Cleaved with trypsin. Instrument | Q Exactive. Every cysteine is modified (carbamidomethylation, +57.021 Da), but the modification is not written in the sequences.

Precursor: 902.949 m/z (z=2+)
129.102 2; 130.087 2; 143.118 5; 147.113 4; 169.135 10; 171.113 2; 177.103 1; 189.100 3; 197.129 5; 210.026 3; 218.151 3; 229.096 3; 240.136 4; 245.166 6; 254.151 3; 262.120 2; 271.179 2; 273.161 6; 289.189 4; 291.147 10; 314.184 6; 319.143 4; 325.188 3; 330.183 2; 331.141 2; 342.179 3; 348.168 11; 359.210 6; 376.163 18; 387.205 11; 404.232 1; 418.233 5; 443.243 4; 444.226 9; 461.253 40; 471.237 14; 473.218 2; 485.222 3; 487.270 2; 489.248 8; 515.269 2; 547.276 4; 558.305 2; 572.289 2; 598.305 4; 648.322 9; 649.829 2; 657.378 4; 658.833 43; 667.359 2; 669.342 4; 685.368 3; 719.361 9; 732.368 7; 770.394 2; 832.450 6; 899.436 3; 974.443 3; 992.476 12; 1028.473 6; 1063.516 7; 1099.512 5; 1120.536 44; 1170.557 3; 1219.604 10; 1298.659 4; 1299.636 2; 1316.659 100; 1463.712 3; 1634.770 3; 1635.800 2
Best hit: GIGGGFPVGACLATEEAAK [confident, 99%]
Formula: C78H125N21O26S
Matched intensity: 73%
Backbone bonds with an ion: 15 of 18
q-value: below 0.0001
Measured neutral mass: 1803.883 Da
Fragment assignments: 129.102 y1-18, 130.087 y1-17, 143.118 a2, 147.113 y1, 169.135 int. PV-28, 171.113 b2, 197.129 int. PV, 218.151 y2, 254.151 int. PVG, 262.120 int. GGF, 271.179 y3-18, 289.189 y3, 314.184 a5, 319.143 int. GGGF, 325.188 int. PVGA, 342.179 b5, 418.233 y4, 461.253 a6, 471.237 b6-18, 485.222 int. PVGAC, 489.248 b6, 547.276 y5, 598.305 int. PVGACL, 648.322 y6, 649.829 y13-18(2+), 657.378 a8, 658.833 y13(2+), 667.359 b8-18, 685.368 b8, 719.361 y7, 732.368 y14(2+), 832.450 y8, 992.476 y9, 1063.516 y10, 1120.536 y11, 1219.604 y12, 1299.636 y13-17, 1316.659 y13